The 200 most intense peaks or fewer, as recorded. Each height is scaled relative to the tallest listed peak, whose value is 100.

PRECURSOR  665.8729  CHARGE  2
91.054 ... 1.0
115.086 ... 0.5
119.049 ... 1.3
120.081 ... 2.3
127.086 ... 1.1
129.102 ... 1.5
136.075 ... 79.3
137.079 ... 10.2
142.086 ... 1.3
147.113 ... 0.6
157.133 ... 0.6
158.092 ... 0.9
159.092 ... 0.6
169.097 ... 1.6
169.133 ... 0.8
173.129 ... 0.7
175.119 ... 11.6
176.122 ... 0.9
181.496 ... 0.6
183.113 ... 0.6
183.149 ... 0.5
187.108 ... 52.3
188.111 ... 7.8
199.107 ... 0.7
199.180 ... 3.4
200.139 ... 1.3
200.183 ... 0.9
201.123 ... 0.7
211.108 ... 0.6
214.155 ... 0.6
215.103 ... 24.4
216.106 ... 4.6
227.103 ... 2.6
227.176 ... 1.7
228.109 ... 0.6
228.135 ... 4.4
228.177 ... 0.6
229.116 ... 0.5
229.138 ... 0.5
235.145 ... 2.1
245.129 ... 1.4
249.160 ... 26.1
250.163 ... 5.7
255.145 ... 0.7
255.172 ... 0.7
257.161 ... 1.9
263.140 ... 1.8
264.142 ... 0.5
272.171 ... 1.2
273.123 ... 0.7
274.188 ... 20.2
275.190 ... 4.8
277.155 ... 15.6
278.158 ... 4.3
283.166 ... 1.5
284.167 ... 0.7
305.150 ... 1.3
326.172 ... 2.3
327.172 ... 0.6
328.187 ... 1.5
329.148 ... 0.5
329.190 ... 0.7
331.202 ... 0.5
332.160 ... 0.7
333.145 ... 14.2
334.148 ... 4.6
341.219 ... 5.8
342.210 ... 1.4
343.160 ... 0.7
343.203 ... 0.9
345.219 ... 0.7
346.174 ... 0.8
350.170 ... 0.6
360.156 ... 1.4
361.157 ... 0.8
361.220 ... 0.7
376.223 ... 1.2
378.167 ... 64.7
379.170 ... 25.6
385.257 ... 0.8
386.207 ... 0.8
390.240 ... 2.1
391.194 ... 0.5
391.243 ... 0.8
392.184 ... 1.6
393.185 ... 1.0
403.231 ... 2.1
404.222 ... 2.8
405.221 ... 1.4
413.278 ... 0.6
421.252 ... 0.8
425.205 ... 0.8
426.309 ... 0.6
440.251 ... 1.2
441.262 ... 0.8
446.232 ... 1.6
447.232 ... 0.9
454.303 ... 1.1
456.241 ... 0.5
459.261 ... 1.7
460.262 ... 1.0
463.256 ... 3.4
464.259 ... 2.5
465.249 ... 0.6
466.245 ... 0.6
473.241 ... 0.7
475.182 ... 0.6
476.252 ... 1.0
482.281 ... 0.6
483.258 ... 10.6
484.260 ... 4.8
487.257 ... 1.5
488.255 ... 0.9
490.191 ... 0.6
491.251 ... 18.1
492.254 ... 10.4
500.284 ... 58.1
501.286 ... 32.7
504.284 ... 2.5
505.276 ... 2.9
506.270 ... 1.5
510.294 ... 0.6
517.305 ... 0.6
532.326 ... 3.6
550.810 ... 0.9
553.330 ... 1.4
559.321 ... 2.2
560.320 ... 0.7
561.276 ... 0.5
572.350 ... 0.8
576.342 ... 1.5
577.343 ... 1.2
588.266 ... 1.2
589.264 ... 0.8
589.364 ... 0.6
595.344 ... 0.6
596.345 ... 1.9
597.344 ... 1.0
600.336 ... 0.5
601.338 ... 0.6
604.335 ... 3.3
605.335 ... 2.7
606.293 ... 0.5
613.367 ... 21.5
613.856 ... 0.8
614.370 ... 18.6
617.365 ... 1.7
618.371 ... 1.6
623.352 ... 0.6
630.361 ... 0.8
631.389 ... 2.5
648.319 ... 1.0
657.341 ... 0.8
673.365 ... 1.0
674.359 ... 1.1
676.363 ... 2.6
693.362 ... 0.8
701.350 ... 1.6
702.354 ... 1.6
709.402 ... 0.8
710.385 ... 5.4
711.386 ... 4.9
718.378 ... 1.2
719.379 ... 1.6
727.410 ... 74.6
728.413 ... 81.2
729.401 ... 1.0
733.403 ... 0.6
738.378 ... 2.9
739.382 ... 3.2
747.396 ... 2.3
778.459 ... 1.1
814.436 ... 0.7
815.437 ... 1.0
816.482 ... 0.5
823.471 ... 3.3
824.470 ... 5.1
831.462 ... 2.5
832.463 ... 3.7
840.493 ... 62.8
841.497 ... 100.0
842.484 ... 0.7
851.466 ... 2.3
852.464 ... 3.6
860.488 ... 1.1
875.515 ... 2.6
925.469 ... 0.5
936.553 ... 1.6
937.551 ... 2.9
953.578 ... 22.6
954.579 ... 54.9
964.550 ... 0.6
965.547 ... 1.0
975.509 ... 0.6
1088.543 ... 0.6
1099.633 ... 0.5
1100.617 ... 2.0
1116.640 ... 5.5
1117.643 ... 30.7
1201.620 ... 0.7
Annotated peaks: y1 +R at 175.119; y2 +V at 274.188; y3 +E at 403.231; y4 +P at 500.284; y5 +L at 613.367; y6 +N at 727.410; y7 +L at 840.493; y8 +L at 953.578; y9 +Y at 1116.640; b2 +DV at 215.103; b3 +Y at 378.167; b4 +L at 491.251; b5 +L at 604.335; b6 +N at 718.378; b7 +L at 831.462; y1-NH3 at 158.092; y2-NH3 at 257.161; y3-NH3 at 386.207; y4-NH3 at 483.258; y5-NH3 at 596.345; y6-H2O at 709.402; y6-NH3 at 710.385; y7-NH3 at 823.471; y8-NH3 at 936.553; b3-H2O at 360.156; b4-H2O at 473.241; b6-NH3 at 701.350; b7-NH3 at 814.436; a2 at 187.108; a3 at 350.170; a4 at 463.256; a5 at 576.342; internal PE-CO at 199.107; internal LL-CO at 199.180; internal LN-CO at 200.139; internal EV-CO at 201.123; internal EV-H2O at 211.108; internal PE at 227.103; internal LL at 227.176; internal LN at 228.135; internal EV at 229.116; internal VY-CO at 235.145; internal YL-CO at 249.160; internal VY at 263.140; internal YL at 277.155; internal PEV at 326.172; internal LLN at 341.219; internal VYL at 376.223; internal YLL at 390.240; internal LLNL at 454.303; internal YLLN at 504.284; immonium Y at 136.075; immonium Y isotope at 137.079; y1 isotope at 176.122; a2 isotope at 188.111; internal LL-CO isotope at 200.183; b2 isotope at 216.106; internal LL isotope at 228.177; internal LN isotope at 229.138; internal YL-CO isotope at 250.163; internal VY isotope at 264.142; y2 isotope at 275.190; internal YL isotope at 278.158; internal PEV isotope at 327.172; b3-H2O isotope at 361.157; b3 isotope at 379.170; internal YLL isotope at 391.243; y4-NH3 isotope at 484.260; b4 isotope at 492.254; y4 isotope at 501.286; a5 isotope at 577.343; y5-NH3 isotope at 597.344; b5 isotope at 605.335; y6-NH3 isotope at 711.386
Assignment: DVYLLNLPEVR
Conf.: high
Competing matches: -
Mods: none | Formula: C61H99N15O18 | Monoisotopic mass: 1329.7293 Da | Mass error: +1.5 ppm | Matched intensity: 63% | Protein: Saccharopine dehydrogenase NADP binding domain-containing protein (KIW84_074118, A0A9D4VRV3) | Residues: 282-292 | Species: Pisum sativum | Observed mass: 1329.731 Da | Stretches of unproven order: D1-V2

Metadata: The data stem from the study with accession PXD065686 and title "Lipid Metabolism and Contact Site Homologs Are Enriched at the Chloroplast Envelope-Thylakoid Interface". Sample from Lathyrus oleraceus. Sample conditions: material: chloroplast membrane fraction; extract: sucrose gradient membrane fraction, in-gel tryptic digest. For digestion, trypsin was used. Spectra from Orbitrap Eclipse.